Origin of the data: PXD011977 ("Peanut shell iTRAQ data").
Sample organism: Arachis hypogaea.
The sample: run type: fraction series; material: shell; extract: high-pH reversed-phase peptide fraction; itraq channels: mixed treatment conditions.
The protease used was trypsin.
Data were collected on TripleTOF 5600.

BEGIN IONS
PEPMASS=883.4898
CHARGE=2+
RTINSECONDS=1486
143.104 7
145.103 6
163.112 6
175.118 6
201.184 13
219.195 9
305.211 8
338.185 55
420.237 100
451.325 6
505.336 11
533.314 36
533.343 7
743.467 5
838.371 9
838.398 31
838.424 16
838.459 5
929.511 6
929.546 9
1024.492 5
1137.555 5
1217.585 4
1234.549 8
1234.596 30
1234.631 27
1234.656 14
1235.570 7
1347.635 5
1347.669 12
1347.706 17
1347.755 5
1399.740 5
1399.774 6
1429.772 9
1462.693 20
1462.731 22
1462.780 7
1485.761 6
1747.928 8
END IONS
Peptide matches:
1. (+304.21)-DIPIANGINTDYR | 99%
Explained intensity: 44%
Bonds covered: 6 of 12
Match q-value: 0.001
Precursor neutral mass: 1764.965 Da
Ion assignments: b1 at 420.237; y2 at 338.185; b2 at 533.314; y7 at 838.398; a2 at 505.336; intact tag at 305.211; y1 at 175.118; b4 at 743.467